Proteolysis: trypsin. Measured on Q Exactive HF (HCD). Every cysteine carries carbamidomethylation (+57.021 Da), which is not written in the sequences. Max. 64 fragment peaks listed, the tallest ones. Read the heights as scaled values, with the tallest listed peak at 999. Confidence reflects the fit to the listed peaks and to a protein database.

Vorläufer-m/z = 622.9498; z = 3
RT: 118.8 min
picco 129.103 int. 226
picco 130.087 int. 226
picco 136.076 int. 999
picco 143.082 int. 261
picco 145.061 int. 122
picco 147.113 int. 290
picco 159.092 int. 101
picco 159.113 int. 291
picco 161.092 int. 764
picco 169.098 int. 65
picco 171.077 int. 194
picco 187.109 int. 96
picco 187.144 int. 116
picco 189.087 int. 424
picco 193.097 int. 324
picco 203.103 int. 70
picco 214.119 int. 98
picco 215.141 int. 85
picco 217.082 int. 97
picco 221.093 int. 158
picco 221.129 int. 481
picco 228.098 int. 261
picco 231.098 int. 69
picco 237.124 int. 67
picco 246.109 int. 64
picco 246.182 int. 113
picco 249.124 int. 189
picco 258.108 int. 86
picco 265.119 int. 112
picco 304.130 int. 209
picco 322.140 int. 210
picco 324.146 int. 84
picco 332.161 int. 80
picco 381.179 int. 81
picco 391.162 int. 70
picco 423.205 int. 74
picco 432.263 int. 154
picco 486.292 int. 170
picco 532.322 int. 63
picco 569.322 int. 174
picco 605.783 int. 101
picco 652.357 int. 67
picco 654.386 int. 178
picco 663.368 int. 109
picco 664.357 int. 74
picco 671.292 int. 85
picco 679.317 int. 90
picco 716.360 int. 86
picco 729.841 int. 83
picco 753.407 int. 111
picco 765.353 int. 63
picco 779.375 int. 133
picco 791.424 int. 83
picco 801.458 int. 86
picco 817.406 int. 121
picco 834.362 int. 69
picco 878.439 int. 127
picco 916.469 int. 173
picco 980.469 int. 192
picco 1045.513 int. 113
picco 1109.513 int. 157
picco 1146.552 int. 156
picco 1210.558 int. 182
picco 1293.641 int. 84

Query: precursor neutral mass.
It comes to 1865.828 Da, via (m/z − 1.00728) × 3.

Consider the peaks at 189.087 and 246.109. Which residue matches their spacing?
The peaks are 57.022 apart, matching glycine (G) with residue mass 57.021.

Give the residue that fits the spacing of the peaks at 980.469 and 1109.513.
Taking the difference yields 129.044, in agreement with glutamate (E), residue mass 129.043.

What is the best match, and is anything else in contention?
TSGYTFTEYTM[+15.9949]HWVK
Confidence: near certain

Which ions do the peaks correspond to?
[(147.113, "y1"), (246.182, "y2"), (432.263, "y3"), (569.322, "y4"), (716.360, "y5"), (817.406, "y6"), (980.469, "y7"), (1109.513, "y8"), (1210.558, "y9"), (605.783, "y9++"), (679.317, "y10++"), (729.841, "y11++"), (189.087, "b2"), (246.109, "b3"), (129.103, "y1-H2O"), (130.087, "y1-NH3"), (652.357, "y5-CH4SO"), (753.407, "y6-CH4SO"), (916.469, "y7-CH4SO"), (1045.513, "y8-CH4SO"), (171.077, "b2-H2O"), (228.098, "b3-H2O"), (391.162, "b4-H2O"), (161.092, "a2"), (145.061, "internal SG"), (193.097, "internal GY-CO"), (203.103, "internal TE-CO"), (221.093, "internal GY"), (221.129, "internal TF-CO"), (231.098, "internal TE"), (237.124, "internal YT-CO"), (249.124, "internal TF"), (265.119, "internal YT"), (304.130, "internal GYT-H2O"), (322.140, "internal GYT"), (324.146, "internal HW"), (136.076, "imm Y"), (159.092, "imm W")]

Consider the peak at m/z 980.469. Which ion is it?
m/z 980.469 = y7; the last 7 residues (YTMHWVK), charge 1+.

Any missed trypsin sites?
Missed sites: 0.

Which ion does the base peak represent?
m/z 136.076 = imm Y; the immonium ion of tyrosine.